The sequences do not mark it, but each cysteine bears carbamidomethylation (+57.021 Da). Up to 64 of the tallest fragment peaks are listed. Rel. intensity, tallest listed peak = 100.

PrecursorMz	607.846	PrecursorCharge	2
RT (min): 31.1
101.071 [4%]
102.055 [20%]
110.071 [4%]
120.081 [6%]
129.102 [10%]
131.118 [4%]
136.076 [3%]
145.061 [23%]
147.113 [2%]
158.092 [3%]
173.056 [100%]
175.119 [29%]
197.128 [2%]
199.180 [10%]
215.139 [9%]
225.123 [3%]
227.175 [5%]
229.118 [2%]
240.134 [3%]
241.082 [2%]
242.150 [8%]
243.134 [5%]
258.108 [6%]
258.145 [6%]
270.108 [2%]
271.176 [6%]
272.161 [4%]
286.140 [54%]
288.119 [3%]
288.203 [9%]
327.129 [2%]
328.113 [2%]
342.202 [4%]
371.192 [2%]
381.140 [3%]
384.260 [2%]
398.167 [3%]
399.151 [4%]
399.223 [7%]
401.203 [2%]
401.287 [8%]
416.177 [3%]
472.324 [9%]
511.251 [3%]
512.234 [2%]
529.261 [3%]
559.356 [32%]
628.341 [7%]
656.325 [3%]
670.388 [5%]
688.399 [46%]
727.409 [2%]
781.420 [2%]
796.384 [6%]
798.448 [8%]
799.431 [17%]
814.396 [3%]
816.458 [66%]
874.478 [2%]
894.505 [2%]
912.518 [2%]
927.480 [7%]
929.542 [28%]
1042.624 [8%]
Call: [Carbamyl]-ELLQESALIR
Probability correct: 99%
Elemental formula: C52H91N15O18
Share of listed intensity explained: 85%
Bonds covered: 9 of 9
Source protein: Heat shock protein 75 kDa, mitochondrial (TRAP1, Q12931)
Residues: 403-412
Organism: Homo sapiens
Measured neutral mass: 1213.677 Da
Fragment annotation:
101.071 [4%] <immonium Q>
102.055 [20%] <immonium E>
110.071 [4%] <none>
120.081 [6%] <none>
129.102 [10%] <none>
131.118 [4%] <none>
136.076 [3%] <none>
145.061 [23%] <a1>
147.113 [2%] <none>
158.092 [3%] <y1-NH3>
173.056 [100%] <b1>
175.119 [29%] <y1>
197.128 [2%] <none>
199.180 [10%] <internal LL-CO>
215.139 [9%] <none>
225.123 [3%] <none>
227.175 [5%] <internal LL>
229.118 [2%] <none>
240.134 [3%] <none>
241.082 [2%] <none>
242.150 [8%] <internal LQ>
243.134 [5%] <none>
258.108 [6%] <internal QE>
258.145 [6%] <a2>
270.108 [2%] <internal ESA-H2O>
271.176 [6%] <y2-NH3>
272.161 [4%] <internal SAL>
286.140 [54%] <b2>
288.119 [3%] <internal ESA>
288.203 [9%] <y2>
327.129 [2%] <none>
328.113 [2%] <none>
342.202 [4%] <none>
371.192 [2%] <internal LQE>
381.140 [3%] <none>
384.260 [2%] <y3-NH3>
398.167 [3%] <none>
399.151 [4%] <none>
399.223 [7%] <b3>
401.203 [2%] <internal ESAL>
401.287 [8%] <y3>
416.177 [3%] <internal QESA>
472.324 [9%] <y4>
511.251 [3%] <none>
512.234 [2%] <none>
529.261 [3%] <none>
559.356 [32%] <y5>
628.341 [7%] <none>
656.325 [3%] <b5>
670.388 [5%] <y6-H2O>
688.399 [46%] <y6>
727.409 [2%] <none>
781.420 [2%] <none>
796.384 [6%] <b7-H2O>
798.448 [8%] <y7-H2O>
799.431 [17%] <y7-NH3>
814.396 [3%] <b7>
816.458 [66%] <y7>
874.478 [2%] <none>
894.505 [2%] <none>
912.518 [2%] <y8-NH3>
927.480 [7%] <b8>
929.542 [28%] <y8>
1042.624 [8%] <y9>

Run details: The sample under study is from Homo sapiens. Sample details: clinical group: histologically normal; time: fetal; material: ovary; extract: basic reversed-phase peptide fractionation; method: basic reversed-phase fractionation, LTQ Orbitrap Velos; fraction: 08. The enzyme used for digestion was trypsin. The fragments were produced by HCD.